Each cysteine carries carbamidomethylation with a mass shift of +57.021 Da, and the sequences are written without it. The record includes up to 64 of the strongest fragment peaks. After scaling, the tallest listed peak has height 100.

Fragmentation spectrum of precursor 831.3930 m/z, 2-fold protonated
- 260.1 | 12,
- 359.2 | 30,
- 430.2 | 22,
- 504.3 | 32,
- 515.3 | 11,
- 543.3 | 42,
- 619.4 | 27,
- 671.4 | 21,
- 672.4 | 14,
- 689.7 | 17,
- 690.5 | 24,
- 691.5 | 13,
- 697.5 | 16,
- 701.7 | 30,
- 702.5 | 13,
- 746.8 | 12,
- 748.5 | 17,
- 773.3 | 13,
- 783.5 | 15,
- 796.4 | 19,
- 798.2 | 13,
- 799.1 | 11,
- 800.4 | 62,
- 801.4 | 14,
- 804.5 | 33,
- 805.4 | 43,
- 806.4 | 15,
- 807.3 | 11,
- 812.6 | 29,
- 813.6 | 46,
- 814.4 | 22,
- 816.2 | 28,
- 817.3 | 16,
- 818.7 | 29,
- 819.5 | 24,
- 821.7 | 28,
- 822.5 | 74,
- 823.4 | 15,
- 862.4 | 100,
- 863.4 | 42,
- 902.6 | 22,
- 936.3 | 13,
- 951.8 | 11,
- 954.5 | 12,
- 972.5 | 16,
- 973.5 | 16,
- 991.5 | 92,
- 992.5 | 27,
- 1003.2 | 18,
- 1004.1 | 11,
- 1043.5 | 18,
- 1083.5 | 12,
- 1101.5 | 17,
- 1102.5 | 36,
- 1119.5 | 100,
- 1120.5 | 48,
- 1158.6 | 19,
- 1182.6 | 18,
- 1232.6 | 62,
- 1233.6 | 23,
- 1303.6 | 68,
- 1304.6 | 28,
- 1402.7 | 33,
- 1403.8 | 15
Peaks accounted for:
504.3 → y4
619.4 → y5
690.5 → y6
805.4 → y7
862.4 → y8
991.5 → y9
1119.5 → y10
1232.6 → y11
1303.6 → y12
1402.7 → y13
701.7 → y13^2+
260.1 → b2
359.2 → b3
430.2 → b4
543.3 → b5
671.4 → b6
800.4 → b7
972.5 → b9
1043.5 → b10
1158.6 → b11
1101.5 → y10-18
1102.5 → y10-17
783.5 → b7-17
954.5 → b9-18
515.3 → a5
822.5 → precursor-18^2+
691.5 → y6 13C
801.4 → b7 13C
806.4 → y7 13C
863.4 → y8 13C
992.5 → y9 13C
1120.5 → y10 13C
1233.6 → y11 13C
1304.6 → y12 13C
1403.8 → y13 13C
Proposed peptide: CVVALQEGDADTLDR
Probability correct: 0.99
PTMs: only the fixed ones | Error: -0.7 ppm | Explained intensity: 69% | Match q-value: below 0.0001 | Precursor neutral mass: 1660.771 Da | Order taken from the database: C1-V2, T12-R15

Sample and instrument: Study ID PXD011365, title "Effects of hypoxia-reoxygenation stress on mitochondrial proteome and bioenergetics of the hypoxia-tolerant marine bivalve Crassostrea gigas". Sample origin: Magallana gigas. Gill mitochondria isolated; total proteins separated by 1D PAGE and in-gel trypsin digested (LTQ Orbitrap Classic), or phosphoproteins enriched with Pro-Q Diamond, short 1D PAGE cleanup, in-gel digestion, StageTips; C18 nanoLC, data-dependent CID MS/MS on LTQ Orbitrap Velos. The sample: material: gill mitochondria; extract: phosphoprotein-enriched mitochondrial proteins. Digested with trypsin. Fragments were measured at unit resolution, so match them within 0.5 m/z.